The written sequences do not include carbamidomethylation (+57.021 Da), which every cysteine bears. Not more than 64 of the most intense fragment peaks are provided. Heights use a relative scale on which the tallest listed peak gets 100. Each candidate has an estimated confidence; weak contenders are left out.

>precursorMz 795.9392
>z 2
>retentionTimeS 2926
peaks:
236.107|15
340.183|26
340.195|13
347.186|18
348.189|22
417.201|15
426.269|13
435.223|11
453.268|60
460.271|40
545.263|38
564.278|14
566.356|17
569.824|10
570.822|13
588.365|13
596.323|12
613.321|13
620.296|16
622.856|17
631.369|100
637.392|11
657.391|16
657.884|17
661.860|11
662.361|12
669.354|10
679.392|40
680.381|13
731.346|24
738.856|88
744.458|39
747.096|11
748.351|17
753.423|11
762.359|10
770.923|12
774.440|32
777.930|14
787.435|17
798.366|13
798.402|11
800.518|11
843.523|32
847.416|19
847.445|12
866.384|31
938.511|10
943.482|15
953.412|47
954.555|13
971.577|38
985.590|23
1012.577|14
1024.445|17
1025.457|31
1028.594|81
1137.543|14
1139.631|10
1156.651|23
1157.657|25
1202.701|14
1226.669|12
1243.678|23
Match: SFLSQGQVLK[+43.0058]LEAK
Probability correct: 90%
PTMs: carbamylation on K10; Calculated mass: 1589.8777 Da; Order not fixed by the main ion series: S1-L3, E12-K14
Explained peaks: 631.369 is y5+, 1028.594 is y9+, 460.271 is y4+, 744.458 is y6+, 971.577 is y8+, 545.263 is b5-H2O+, 843.523 is y7+, 1157.657 is y10+ isotope, 1156.651 is y10+, 1243.678 is y11+, 348.189 is b3+, 847.416 is b8+, 347.186 is y3+, 787.435 is precursor-NH3++, 622.856 is b11++, 748.351 is b7+, 620.296 is b6+, 943.482 is b9-NH3+, 417.201 is b4-H2O+, 954.555 is y8-NH3+, 1226.669 is b11-H2O+, 435.223 is b4+, 1139.631 is y10-NH3+, 569.824 is y10-H2O++

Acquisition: The sample: organism: Macaca fascicularis; material: sperm. Digestion protease: trypsin. The mass spectrometer used for acquisition was timsTOF Pro.